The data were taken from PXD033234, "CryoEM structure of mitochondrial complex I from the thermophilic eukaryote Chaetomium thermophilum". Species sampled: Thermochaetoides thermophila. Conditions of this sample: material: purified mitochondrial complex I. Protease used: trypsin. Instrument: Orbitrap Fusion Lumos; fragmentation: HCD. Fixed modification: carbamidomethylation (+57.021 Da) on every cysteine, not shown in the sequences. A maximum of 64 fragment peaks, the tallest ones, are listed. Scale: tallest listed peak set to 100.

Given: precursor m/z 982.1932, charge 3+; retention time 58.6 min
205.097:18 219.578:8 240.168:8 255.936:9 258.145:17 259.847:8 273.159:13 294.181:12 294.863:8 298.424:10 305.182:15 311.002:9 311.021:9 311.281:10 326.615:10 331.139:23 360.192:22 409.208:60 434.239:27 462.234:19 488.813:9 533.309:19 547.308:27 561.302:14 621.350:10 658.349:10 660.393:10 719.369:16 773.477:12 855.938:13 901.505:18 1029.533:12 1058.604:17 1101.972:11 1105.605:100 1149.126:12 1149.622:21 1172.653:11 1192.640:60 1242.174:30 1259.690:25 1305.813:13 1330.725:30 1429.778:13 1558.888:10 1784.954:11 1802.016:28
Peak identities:
m/z 305.182: y3+ +SAK
m/z 547.308: y5+ +LE
m/z 660.393: y6+ +I
m/z 773.477: y7+ +I
m/z 1058.604: y10+ +GLD
m/z 1172.653: y11+ +N
m/z 1259.690: y12+ +S
m/z 1330.725: y13+ +A
m/z 1429.778: y14+ +V
m/z 1802.016: y17+ +PFK
m/z 901.505: y17++
m/z 1105.605: y21++
m/z 1149.126: y22++ +S
m/z 1192.640: y23++ +S
m/z 1242.174: y24++ +V
m/z 205.097: b2+ +GF
m/z 462.234: b5+ +SGL
m/z 561.302: b6+ +V
m/z 331.139: b4-H2O+
m/z 434.239: a5+
m/z 533.309: a6+
m/z 258.145: int SGL
m/z 294.181: int PPV
m/z 409.208: int PPVD
m/z 1149.622: y22++ iso1
Top candidate: GFSGLVSSPPVDPFKVASNGLDIILESAK
Reliability: near certain
Mods: none; Formula: C134H214N32O42; Calculated mass: 2943.5593 Da; Intensity explained: 73%; From protein: 3-hydroxy-3-methylglutaryl coenzyme A reductase (CTHT_0055290, G0SBZ0); Residues: 519-547; Organism: Chaetomium thermophilum; Neutral mass: 2943.558 Da; Stretches of unproven order: G1-F2, S3-L5, P9-D12, P13-K15, G20-D22, L25-E26, S27-K29